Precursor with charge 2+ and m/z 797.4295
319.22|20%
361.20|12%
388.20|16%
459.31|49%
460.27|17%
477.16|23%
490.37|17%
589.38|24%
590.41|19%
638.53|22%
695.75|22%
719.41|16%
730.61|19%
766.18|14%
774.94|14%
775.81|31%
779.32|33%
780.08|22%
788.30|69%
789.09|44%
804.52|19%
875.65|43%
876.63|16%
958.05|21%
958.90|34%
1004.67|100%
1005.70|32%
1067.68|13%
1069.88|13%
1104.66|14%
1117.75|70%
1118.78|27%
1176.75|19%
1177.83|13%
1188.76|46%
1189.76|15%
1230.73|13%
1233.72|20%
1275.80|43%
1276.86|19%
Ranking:
- (+57.02)-FNSAIEASKVELTK 85%
Chemical formula: C70H116N18O24
Error: +2.2 ppm
Matched intensity: 71%
Bond coverage: 10 of 13
Source protein: Phosphoenolpyruvate-protein phosphotransferase (ptsI, P51183)
Observed mass: 1592.844 Da
Order not shown by the fragments: S8-K9, L12-K14
Assignments:
- 361.20: y3+
- 490.37: y4+
- 589.38: y5+
- 804.52: y7+
- 875.65: y8+
- 1004.67: y9+
- 1117.75: y10+
- 1188.76: y11+
- 1275.80: y12+
- 638.53: y12++
- 695.75: y13++
- 319.22: b2+
- 477.16: b4+
- 590.41: b5+
- 719.41: b6+
- 1104.66: b10+
- 1233.72: b11+
- 388.20: b3-H2O+
- 459.31: b4-H2O+
- 788.30: p-H2O++
- 876.63: y8+ iso1
- 1005.70: y9+ iso1
- 1118.78: y10+ iso1
- 1189.76: y11+ iso1
- 1276.86: y12+ iso1

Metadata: The sample was obtained from Staphylococcus aureus subsp. aureus str. Newman. Recorded for this sample: strain: Newman; material: cells; medium: chemically defined medium without methionine; treatment: methionine addition after methionine deprivation; dose: 10 mM methionine; time: 240 min after methionine addition; method: Orbitrap Elite, label-free. Proteolysis: trypsin. MS2 fragmentation method: CID. Low-resolution MS/MS; allow 0.5 m/z on fragment masses.